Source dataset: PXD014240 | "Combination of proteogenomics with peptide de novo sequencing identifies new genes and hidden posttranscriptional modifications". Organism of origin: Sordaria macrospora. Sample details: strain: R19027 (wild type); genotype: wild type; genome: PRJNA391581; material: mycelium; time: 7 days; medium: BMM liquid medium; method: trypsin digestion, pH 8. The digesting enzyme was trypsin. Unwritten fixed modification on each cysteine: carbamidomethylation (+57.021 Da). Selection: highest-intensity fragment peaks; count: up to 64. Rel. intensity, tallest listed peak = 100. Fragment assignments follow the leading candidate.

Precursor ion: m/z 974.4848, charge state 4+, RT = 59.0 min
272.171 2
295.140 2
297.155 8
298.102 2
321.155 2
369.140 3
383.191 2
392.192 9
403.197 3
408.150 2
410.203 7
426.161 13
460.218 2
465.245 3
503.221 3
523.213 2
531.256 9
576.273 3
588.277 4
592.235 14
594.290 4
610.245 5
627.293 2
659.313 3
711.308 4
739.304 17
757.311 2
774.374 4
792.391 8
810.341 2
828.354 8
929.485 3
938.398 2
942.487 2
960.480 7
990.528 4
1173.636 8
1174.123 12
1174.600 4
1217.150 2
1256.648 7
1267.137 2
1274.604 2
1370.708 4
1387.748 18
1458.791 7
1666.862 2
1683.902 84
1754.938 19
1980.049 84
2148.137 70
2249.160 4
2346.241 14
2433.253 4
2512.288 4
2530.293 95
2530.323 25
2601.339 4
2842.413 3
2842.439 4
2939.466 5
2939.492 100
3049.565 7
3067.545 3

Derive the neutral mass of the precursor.
3893.910 Da; that is (m/z − 1.00728) times 4.

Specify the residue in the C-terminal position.
Arginine (R)

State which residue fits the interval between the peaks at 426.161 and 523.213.
The difference is 97.052, which corresponds to proline (P), residue mass 97.053.

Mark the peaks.
1387.75 = y(13), 1458.79 = y(14), 1683.90 = y(16), 1754.94 = y(17), 1980.05 = y(19), 990.53 = y(19)++, 2148.14 = y(21), 2249.16 = y(22), 2346.24 = y(23), 1173.64 = y(23)++, 2433.25 = y(24), 1217.15 = y(24)++, 2530.32 = y(25), 2601.34 = y(26), 2842.44 = y(29), 2939.49 = y(30), 3067.55 = y(31), 298.10 = b(3), 369.14 = b(4), 426.16 = b(5), 523.21 = b(6), 610.25 = b(7), 757.31 = b(8), 828.35 = b(9), 1370.71 = y(13)-NH3, 1666.86 = y(16)-NH3, 2512.29 = y(25)-H2O, 1256.65 = y(25)-H2O++, 3049.57 = y(31)-H2O, 408.15 = b(5)-H2O, 592.24 = b(7)-H2O, 739.30 = b(8)-H2O, 810.34 = b(9)-H2O, 938.40 = b(10)-H2O, 297.16 = int(AQP), 383.19 = int(PSPT), 403.20 = int(PSFA), 410.20 = int(PGPSA), 465.25 = int(PAPQA), 531.26 = int(PSFAQ)

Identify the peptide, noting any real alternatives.
[Gln->pyro-Glu]-QGEAGPSFAQPGPSAPSPTPAPQAPQAPPAQARPQAPQAR - very high, 99%

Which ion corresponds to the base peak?
The peak at m/z 2939.492 is y(30): the last 30 residues (PGPSAPSPTPAPQAPQAPPAQARPQAPQAR), charge 1+.

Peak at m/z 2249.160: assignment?
m/z 2249.160 is y(22): the last 22 residues (TPAPQAPQAPPAQARPQAPQAR), charge 1+.

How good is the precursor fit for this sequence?
Calculated m/z: 974.4872; error: -2.5 ppm.